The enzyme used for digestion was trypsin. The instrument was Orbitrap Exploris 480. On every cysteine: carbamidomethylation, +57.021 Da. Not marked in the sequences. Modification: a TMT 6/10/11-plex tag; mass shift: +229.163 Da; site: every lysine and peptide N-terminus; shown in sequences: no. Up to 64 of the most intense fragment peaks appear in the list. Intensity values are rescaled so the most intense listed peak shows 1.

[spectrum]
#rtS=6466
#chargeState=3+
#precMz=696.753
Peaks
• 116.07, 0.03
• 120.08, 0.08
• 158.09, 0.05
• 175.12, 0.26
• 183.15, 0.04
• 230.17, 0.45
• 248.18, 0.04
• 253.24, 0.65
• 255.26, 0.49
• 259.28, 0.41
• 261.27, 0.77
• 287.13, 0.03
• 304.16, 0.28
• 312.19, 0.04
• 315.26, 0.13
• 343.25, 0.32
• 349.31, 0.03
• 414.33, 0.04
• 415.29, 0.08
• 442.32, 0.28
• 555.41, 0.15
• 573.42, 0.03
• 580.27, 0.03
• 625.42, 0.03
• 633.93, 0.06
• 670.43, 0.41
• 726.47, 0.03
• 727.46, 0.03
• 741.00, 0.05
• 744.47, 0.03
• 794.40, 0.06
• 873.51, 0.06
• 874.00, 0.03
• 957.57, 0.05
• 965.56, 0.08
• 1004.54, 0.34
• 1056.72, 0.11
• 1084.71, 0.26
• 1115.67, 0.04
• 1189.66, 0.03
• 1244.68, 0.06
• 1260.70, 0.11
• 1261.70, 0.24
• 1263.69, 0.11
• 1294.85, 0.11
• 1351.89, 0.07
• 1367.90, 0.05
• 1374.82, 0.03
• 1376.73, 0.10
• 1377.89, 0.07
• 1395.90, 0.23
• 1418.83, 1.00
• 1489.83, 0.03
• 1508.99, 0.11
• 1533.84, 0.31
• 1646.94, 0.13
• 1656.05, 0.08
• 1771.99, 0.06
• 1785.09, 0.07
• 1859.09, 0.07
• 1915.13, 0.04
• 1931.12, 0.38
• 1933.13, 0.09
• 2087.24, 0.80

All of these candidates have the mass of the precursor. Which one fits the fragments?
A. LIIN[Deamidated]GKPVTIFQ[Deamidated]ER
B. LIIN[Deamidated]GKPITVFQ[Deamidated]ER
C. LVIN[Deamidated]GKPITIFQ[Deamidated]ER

Pick C, LVIN[Deamidated]GKPITIFQ[Deamidated]ER.

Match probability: 0.99
Ions assigned:
* 120.08 = immonium F
* 158.09 = y1-NH3
* 175.12 = y1
* 230.17 = whole tag
* 287.13 = y2-NH3
* 304.16 = y2
* 312.19 = internal PIT
* 315.26 = a1
* 343.25 = b1
* 414.33 = a2
* 415.29 = internal GK
* 442.32 = b2
* 555.41 = b3
* 580.27 = y4
* 625.42 = internal GKPI
* 670.43 = b4
* 727.46 = b5
* 794.40 = y6
* 873.51 = y13++
* 957.57 = b13++
* 1004.54 = y8
* 1056.72 = a6
* 1084.71 = b6
* 1294.85 = b8
* 1367.90 = a9
* 1377.89 = b9-H2O
* 1395.90 = b9
* 1418.83 = y10
* 1508.99 = b10
* 1533.84 = y11
* 1646.94 = y12
* 1656.05 = b11
* 1785.09 = b12